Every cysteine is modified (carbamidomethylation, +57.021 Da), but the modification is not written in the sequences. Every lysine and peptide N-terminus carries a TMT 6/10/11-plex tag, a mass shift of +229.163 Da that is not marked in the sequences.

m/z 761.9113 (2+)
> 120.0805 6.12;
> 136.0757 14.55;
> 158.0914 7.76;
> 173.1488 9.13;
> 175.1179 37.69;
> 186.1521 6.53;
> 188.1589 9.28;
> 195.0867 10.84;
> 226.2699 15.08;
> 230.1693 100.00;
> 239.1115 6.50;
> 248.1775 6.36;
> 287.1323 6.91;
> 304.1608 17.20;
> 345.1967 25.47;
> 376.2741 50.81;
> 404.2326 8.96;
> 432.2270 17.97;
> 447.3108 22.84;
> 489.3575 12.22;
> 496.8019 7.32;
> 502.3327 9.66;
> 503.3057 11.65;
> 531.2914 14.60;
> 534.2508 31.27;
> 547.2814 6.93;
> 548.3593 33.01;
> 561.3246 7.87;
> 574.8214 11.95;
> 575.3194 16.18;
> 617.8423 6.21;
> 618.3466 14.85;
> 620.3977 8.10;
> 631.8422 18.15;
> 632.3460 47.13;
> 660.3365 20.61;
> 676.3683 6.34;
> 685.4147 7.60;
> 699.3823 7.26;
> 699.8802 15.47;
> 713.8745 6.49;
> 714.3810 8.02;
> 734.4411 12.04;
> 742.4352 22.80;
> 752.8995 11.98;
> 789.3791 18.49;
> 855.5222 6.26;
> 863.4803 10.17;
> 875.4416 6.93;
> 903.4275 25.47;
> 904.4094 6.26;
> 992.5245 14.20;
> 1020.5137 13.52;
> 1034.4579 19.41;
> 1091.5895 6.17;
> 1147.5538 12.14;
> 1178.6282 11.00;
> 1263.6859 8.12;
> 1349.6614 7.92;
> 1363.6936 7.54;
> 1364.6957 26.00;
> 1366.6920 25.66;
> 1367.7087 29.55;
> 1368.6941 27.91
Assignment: DSVEENMLK
Conf.: 0.99
PTMs: only the fixed ones; Elemental formula: C59[13C]8H113N13[15N]2O22S; Monoisotopic mass: 1521.8114 Da; Intensity explained: 44%; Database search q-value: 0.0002; Organism: Homo sapiens; Precursor neutral mass: 1521.808 Da; Order taken from the database: none
Identified fragments: 376.2741 -> y1 | 489.3575 -> y2 | 620.3977 -> y3 | 734.4411 -> y4 | 863.4803 -> y5 | 992.5245 -> y6 | 1091.5895 -> y7 | 1178.6282 -> y8 | 345.1967 -> b1 | 432.2270 -> b2 | 531.2914 -> b3 | 660.3365 -> b4 | 789.3791 -> b5 | 903.4275 -> b6 | 1034.4579 -> b7 | 1147.5538 -> b8 | 404.2326 -> a2 | 503.3057 -> a3 | 632.3460 -> a4 | 752.8995 -> parent-H2O^2 | 230.1693 -> cleaved tag

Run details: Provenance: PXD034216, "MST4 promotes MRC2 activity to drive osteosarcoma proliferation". The sample was sourced from Homo sapiens. The digest was prepared with trypsin. The spectra come from Orbitrap Fusion, and fragmentation was by HCD.